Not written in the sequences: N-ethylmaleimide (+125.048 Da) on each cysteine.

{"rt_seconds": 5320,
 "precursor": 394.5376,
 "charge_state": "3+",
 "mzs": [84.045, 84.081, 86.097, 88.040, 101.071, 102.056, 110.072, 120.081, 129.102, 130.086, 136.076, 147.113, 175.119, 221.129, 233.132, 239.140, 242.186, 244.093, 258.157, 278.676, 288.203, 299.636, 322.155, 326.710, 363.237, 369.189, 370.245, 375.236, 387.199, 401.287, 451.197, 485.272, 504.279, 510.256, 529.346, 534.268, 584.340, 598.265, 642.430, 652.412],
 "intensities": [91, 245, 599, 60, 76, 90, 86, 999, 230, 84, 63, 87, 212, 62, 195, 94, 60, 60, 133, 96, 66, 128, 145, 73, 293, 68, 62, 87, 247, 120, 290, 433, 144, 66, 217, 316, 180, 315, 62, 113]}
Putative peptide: KLQDVFEM(ox)R
Confidence: 0.99
Elemental formula: C51H84N14O16S; Calculated monoisotopic mass: 1180.5910 Da; Precursor error: -0.1 ppm; Matched intensity: 67%; Cleavages seen: 7 of 8; Source protein: Homeotic protein female sterile (fs(1)h, P13709); Location: 572-580; Measured neutral mass: 1180.591 Da; Residues whose order the peaks leave open: K1-L2
Explained peaks:
- 84.045: immonium E-H2O
- 84.081: immonium K-NH3
- 86.097: immonium L/I
- 88.040: immonium D
- 101.071: immonium Q
- 102.056: immonium E
- 120.081: immonium F
- 175.119: y1
- 242.186: b2
- 244.093: internal QD
- 258.157: y2-CH4SO
- 299.636: y4²⁺
- 322.155: y2
- 370.245: b3
- 387.199: y3-CH4SO
- 451.197: y3
- 485.272: b4
- 534.268: y4-CH4SO
- 584.340: b5
- 598.265: y4

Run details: The specimen is from Drosophila melanogaster. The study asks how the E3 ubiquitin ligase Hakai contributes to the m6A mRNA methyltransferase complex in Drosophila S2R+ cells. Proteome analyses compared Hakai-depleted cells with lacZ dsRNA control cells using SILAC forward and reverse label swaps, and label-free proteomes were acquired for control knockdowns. Sample details: strain: S2R+; material: cells; genotype: control knockdown (lacZ dsRNA). Digest: trypsin. Instrument = Q Exactive Plus; fragmentation = HCD.